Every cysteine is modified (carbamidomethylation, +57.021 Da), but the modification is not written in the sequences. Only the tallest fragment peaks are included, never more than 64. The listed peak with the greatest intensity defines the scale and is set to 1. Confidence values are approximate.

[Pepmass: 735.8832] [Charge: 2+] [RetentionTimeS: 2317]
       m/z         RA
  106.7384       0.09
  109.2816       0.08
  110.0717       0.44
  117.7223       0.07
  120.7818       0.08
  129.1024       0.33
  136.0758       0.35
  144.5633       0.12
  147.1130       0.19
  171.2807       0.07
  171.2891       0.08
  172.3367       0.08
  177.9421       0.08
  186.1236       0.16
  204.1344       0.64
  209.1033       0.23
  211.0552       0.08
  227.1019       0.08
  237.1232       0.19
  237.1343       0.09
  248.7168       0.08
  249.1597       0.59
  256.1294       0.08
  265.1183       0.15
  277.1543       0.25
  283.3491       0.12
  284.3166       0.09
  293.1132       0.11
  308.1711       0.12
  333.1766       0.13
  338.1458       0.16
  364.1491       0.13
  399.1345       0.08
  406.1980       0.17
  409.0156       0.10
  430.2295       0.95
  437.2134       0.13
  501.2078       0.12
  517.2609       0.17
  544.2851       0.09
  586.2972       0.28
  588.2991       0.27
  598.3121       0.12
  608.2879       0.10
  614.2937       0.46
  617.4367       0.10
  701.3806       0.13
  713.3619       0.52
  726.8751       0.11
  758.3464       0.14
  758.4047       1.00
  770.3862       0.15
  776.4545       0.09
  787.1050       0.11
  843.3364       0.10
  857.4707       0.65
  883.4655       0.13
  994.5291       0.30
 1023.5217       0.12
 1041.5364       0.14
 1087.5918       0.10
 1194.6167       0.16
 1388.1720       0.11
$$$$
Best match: IYEAHVGIASPEGK (confident, 99%)
PTMs: none; Precursor mass error: +0.3 ppm; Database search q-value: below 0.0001; Source protein: 1,4-alpha-glucan branching enzyme (gbe1b, A0A8C4IFP1); Residues: 185-198; Measured neutral mass: 1469.752 Da; Residues the ladder does not order: I1-Y2
Peaks accounted for: Imm-H (110.0717) | y1-H2O (129.1024) | Imm-Y (136.0758) | y1 (147.1130) | y2-H2O (186.1236) | y2 (204.1344) | int AH (209.1033) | int PE (227.1019) | int HV (237.1343) | a2 (249.1597) | int ASP (256.1294) | int YE-CO (265.1183) | b2 (277.1543) | int YE (293.1132) | int AHV (308.1711) | y3 (333.1766) | int EAH (338.1458) | int YEA (364.1491) | b3 (406.1980) | y4 (430.2295) | int EAHV (437.2134) | int YEAH (501.2078) | y5 (517.2609) | a5 (586.2972) | y6 (588.2991) | b5 (614.2937) | y7 (701.3806) | b6 (713.3619) | parent-H2O²⁺ (726.8751) | y8 (758.4047) | b7 (770.3862) | y9 (857.4707) | b8 (883.4655) | y10 (994.5291) | b10-H2O (1023.5217) | b10 (1041.5364) | y12 (1194.6167)

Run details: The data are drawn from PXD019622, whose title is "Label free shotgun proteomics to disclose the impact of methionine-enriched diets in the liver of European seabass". Taxon: Dicentrarchus labrax. The sample: material: liver; time: 85 days of feeding. Protein digestion was performed with trypsin. Analysis was carried out on Q Exactive.